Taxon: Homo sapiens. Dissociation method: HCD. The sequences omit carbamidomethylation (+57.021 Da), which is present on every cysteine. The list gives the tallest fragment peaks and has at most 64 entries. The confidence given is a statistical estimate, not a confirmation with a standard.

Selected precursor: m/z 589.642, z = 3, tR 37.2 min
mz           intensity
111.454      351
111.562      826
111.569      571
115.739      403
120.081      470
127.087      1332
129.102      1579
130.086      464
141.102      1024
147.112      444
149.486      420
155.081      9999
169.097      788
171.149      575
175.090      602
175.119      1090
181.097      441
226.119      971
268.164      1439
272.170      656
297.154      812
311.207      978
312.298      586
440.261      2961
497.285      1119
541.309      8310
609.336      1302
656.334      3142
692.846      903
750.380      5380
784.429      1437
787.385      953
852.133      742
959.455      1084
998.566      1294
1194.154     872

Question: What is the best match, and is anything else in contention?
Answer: PGIPSGMETLKN[Deamidated]TPAPR
Assignment confidence: 0.99
Other contenders: none found

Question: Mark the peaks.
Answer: 175.12 [y1] | 272.17 [y2] | 440.26 [y4] | 541.31 [y5] | 656.33 [y6] | 784.43 [y7] | 998.57 [y9] | 750.38 [y14++] | 155.08 [b2] | 268.16 [b3] | 692.85 [y13-H2O++] | 127.09 [a2] | 141.10 [int(PA-CO)] | 169.10 [int(PA)]